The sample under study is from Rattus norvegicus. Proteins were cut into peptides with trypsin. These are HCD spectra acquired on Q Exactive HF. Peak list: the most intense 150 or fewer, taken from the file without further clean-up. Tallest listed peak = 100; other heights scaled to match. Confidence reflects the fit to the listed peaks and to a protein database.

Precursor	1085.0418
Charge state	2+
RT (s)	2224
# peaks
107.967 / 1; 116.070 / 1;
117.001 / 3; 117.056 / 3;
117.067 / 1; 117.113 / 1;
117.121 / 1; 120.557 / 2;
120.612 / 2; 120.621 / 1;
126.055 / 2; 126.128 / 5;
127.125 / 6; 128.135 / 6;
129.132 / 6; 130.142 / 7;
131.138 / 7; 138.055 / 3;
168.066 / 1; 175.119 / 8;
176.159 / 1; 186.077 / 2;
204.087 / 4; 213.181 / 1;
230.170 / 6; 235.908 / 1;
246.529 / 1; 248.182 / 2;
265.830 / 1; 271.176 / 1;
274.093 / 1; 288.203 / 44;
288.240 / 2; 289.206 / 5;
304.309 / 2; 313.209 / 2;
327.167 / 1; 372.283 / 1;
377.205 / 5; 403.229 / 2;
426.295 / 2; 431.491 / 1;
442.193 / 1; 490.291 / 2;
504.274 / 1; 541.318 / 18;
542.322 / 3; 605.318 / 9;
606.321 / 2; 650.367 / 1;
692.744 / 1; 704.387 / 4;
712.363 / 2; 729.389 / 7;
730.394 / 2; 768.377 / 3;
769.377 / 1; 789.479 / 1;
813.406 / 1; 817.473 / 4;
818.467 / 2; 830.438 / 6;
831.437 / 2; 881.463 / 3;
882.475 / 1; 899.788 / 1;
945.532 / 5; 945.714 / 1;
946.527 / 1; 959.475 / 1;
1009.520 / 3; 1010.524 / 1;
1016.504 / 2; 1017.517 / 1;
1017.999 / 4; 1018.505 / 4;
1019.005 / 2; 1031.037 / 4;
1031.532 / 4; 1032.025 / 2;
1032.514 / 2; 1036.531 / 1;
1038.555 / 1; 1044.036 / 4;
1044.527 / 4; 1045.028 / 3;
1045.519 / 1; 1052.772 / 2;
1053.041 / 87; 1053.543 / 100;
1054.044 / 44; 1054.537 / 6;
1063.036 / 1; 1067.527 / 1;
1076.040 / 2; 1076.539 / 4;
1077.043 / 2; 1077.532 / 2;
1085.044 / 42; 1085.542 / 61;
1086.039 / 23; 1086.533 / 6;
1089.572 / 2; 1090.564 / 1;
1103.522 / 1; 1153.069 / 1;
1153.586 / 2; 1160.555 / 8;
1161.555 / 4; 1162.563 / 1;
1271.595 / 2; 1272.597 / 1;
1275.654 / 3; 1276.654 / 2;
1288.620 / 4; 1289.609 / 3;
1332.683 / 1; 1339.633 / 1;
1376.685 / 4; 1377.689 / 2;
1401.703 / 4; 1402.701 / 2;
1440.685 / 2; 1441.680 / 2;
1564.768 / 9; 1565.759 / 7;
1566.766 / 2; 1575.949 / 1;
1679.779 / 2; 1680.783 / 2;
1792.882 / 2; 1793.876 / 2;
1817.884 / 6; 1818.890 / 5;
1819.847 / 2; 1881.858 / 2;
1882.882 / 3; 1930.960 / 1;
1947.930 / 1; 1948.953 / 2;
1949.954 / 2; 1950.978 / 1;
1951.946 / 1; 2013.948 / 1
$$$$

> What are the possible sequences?
(+229.16)-M(+15.99)LDYLQGSGETPQTDIR
ID confidence: high
Alternative assignments: none

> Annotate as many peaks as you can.
175.12 [y1], 288.20 [y2], 403.23 [y3], 504.27 [y4], 729.39 [y6], 830.44 [y7], 959.48 [y8], 1016.50 [y9], 1103.52 [y10], 1160.56 [y11], 1288.62 [y12], 1401.70 [y13], 1564.77 [y14], 1679.78 [y15], 1792.88 [y16], 377.21 [b1], 490.29 [b2], 605.32 [b3], 768.38 [b4], 881.46 [b5], 1009.52 [b6], 1153.59 [b8], 1339.63 [b10], 1440.69 [b11], 1881.86 [b15], 271.18 [y2-NH3], 712.36 [y6-NH3], 813.41 [y7-NH3], 1271.60 [y12-NH3], 426.30 [b2-CH4SO], 541.32 [b3-CH4SO], 1089.57 [b8-CH4SO], 1376.69 [b11-CH4SO], 1817.88 [b15-CH4SO], 1930.96 [b16-CH4SO], 1053.04 [p-CH4SO^2], 1076.04 [p-H2O^2], 1076.54 [p-NH3^2], 1085.04 [p^2], 327.17 [TPQ internal], 442.19 [PQTD internal], 230.17 [tag ion], 126.13 [tag reporter], 127.13 [tag reporter], 128.14 [tag reporter], 129.13 [tag reporter], 130.14 [tag reporter], 131.14 [tag reporter], 289.21 [y2 isotope], 542.32 [b3-CH4SO isotope], 606.32 [b3 isotope], 730.39 [y6 isotope], 769.38 [b4 isotope], 831.44 [y7 isotope], 1010.52 [b6 isotope], 1053.54 [p-CH4SO^2 isotope], 1054.04 [p-CH4SO^2 2nd isotope], 1054.54 [p-CH4SO^2 3rd isotope], 1077.04 [p-NH3^2 isotope], 1085.54 [p^2 isotope], 1086.04 [p^2 2nd isotope], 1086.53 [p^2 3rd isotope], 1161.56 [y11 isotope], 1162.56 [y11 2nd isotope], 1272.60 [y12-NH3 isotope], 1377.69 [b11-CH4SO isotope], 1402.70 [y13 isotope], 1441.68 [b11 isotope], 1565.76 [y14 isotope], 1566.77 [y14 2nd isotope], 1680.78 [y15 isotope], 1793.88 [y16 isotope], 1818.89 [b15-CH4SO isotope]

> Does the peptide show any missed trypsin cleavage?
The peptide contains none.